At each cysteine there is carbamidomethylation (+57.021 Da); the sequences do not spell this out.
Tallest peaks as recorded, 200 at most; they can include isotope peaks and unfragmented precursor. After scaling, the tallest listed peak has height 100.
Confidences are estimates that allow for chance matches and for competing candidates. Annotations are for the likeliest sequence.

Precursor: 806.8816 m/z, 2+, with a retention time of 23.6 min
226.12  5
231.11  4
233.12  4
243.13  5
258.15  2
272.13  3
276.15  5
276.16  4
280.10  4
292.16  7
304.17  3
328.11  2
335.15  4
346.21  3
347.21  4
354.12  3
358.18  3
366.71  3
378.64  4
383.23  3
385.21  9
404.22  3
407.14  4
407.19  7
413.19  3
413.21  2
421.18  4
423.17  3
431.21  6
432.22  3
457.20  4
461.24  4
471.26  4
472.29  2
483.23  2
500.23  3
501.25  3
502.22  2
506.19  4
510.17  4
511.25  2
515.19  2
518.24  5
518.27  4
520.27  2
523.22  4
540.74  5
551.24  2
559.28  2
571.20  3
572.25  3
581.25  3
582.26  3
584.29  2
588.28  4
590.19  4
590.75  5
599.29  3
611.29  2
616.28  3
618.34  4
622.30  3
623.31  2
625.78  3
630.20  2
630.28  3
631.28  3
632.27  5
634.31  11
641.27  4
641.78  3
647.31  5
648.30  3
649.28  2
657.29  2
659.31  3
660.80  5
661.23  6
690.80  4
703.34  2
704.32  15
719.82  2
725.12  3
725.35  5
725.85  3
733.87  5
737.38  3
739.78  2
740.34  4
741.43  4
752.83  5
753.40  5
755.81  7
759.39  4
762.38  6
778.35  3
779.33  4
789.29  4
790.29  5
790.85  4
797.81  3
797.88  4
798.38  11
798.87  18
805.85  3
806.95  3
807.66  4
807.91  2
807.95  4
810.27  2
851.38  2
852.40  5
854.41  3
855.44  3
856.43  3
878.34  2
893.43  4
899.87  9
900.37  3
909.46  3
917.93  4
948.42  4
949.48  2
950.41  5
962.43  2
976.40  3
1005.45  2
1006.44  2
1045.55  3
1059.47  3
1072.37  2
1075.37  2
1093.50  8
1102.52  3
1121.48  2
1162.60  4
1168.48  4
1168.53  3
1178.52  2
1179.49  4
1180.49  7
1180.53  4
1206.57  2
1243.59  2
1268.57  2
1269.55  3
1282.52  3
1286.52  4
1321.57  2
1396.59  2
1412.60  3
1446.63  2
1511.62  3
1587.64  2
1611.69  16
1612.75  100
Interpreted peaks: 346.21 y3 +QAK, 461.24 y4 +D, 518.27 y5 +G, 647.31 y6 +E, 704.32 y7 +G, 851.38 y8 +F, 1093.50 y10 +NQ, 1206.57 y11 +I, 725.35 y13^2 +KD, 292.16 b2 +YK, 407.19 b3 +D, 520.27 b4 +I, 634.31 b5 +N, 762.38 b6 +Q, 909.46 b7 +F, 630.28 y6-17, 962.43 y9-17, 625.78 b11-17^2, 797.88 precursor-18^2, 798.38 precursor-17^2, 1612.75 precursor, 725.85 y13^2 M+1
Putative peptide: YKDINQFGEGDQAK - 99%
PTMs: none
Formula: C70H105N19O25
Theoretical neutral mass: 1611.7529 Da
Precursor error: -2.6 ppm
Share of listed intensity explained: 30%
Residues the ladder does not order: Q12-K14

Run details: The enzyme used for digestion was trypsin. Instrument | timsTOF Pro.